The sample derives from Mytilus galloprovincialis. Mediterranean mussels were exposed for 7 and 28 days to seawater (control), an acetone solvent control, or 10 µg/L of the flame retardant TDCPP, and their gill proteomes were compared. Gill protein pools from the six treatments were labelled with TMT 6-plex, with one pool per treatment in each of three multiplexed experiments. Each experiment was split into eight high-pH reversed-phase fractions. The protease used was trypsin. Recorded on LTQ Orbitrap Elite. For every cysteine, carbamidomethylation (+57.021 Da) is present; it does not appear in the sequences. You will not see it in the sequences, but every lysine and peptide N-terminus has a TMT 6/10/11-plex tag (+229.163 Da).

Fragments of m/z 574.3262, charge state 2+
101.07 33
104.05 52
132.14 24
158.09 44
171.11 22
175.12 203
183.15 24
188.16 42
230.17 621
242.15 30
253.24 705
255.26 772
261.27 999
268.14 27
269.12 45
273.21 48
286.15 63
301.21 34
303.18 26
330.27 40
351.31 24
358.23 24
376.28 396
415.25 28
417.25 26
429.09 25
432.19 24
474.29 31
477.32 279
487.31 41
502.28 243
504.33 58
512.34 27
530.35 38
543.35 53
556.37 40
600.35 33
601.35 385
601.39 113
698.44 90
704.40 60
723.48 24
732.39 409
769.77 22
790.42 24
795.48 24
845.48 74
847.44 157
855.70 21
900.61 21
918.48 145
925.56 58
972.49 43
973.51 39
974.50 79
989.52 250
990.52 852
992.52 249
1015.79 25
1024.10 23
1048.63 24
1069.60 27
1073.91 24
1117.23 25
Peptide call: AGGSVMIQR - 0.99
Mods: only the fixed ones
Molecular formula: C45[13C]4H87N14[15N]O14S
Explained intensity: 30%
Bonds covered: 8 of 8
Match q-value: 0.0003
Species: Mytilus galloprovincialis
Order taken from the database: none
Fragment ions: y1 = 175.12 | y2 = 303.18 | y7 = 790.42 | y8 = 847.44 | b1 = 301.21 | b2 = 358.23 | b3 = 415.25 | b4 = 502.28 | b5 = 601.35 | b6 = 732.39 | b7 = 845.48 | y1-17 = 158.09 | y2-17 = 286.15 | a1 = 273.21 | a4 = 474.29 | a6 = 704.40 | imm(Q) = 101.07 | imm(M) = 104.05 | tag ion = 230.17